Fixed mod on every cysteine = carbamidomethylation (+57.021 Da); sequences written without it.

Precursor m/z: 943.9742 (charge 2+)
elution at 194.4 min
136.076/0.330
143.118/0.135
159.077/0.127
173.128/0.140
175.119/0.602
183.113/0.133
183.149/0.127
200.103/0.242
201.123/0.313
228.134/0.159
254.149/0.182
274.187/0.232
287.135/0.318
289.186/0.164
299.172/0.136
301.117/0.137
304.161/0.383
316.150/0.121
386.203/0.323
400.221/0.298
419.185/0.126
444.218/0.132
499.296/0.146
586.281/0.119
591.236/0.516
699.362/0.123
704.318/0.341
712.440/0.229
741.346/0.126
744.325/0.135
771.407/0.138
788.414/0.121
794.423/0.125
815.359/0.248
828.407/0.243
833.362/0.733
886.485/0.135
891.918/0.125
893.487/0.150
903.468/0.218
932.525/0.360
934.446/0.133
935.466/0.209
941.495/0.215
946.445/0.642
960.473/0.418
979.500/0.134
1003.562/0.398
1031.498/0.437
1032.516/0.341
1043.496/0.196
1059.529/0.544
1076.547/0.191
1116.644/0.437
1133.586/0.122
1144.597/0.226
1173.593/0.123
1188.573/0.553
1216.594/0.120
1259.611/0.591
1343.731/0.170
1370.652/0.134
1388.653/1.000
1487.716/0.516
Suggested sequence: ISAQVEAELIELGDDER
Probability correct: 99%
PTMs: none
Chemical formula: C79H131N21O32
Theoretical neutral mass: 1885.9269 Da
Error: +3.7 ppm
Share of listed intensity explained: 59%
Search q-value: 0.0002
Measured neutral mass: 1885.934 Da
Order not shown by the fragments: I1-S2, A3-Q4, G13-D14
Peak labels: 159.077 internal SA, 173.128 a2+, 175.119 y1+, 183.113 b2-H2O+, 200.103 internal AQ, 201.123 b2+, 228.134 internal QV, 254.149 b3-H2O+, 287.135 y2-NH3+, 299.172 internal AQV, 304.161 y2+, 386.203 internal SAQV, 400.221 b4+, 419.185 y3+, 586.281 y10-NH3++, 591.236 y5+, 699.362 b7+, 704.318 y6+, 815.359 y7-H2O+, 828.407 b8+, 833.362 y7+, 941.495 b9+, 946.445 y8+, 1059.529 y9+, 1188.573 y10+, 1259.611 y11+, 1370.652 y12-H2O+, 1388.653 y12+, 1487.716 y13+

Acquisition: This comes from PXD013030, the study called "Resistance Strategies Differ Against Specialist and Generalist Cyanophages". Conditions of this sample: organism: Synechococcus; treatment: uninfected. Protease used: trypsin. Spectra were recorded on Q Exactive using HCD fragmentation.